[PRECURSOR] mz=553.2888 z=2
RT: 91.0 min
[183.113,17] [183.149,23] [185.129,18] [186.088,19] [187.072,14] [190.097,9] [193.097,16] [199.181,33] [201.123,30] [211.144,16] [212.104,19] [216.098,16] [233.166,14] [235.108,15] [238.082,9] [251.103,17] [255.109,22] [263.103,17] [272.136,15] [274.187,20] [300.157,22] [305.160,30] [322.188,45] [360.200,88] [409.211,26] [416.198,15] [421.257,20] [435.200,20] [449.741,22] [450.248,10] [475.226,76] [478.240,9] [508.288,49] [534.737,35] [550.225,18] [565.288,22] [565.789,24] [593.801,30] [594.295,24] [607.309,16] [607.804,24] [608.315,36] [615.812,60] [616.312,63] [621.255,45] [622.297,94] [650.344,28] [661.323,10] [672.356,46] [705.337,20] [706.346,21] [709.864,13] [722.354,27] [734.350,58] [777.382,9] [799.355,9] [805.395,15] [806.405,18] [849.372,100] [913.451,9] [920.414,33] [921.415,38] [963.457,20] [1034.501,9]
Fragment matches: 360.200: y3 | 475.226: y4 | 622.297: y5 | 185.129: b2 | 300.157: b3 | 272.136: y2-NH3 | 913.451: b9-H2O
Top hit: AIDALFDANR
Match confidence: 99%
Mods: none
Molecular formula: C48H76N14O16
Monoisotopic mass: 1104.5564 Da
Precursor error: +6.0 ppm
Intensity explained: 18%
Bonds covered: 5 of 9

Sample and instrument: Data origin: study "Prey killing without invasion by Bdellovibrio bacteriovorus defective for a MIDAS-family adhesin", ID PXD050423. Urea denaturation, TCEP reduction, chloroacetamide alkylation, LysC and trypsin digestion, C18 stage-tip desalting; nanoLC (C18, 120 min gradient) on Q Exactive, DDA, HCD. Sample conditions: organism: Escherichia coli prey with Bdellovibrio bacteriovorus predator; strain: B. bacteriovorus HD100 Δbd0875 on E. coli S17-1; material: empty bdelloplasts enriched by Percoll gradient; genotype: predator deletion of bd0875 (MIDAS adhesin). Peptides were produced with trypsin as the protease. Data were collected with HCD fragmentation on Q Exactive.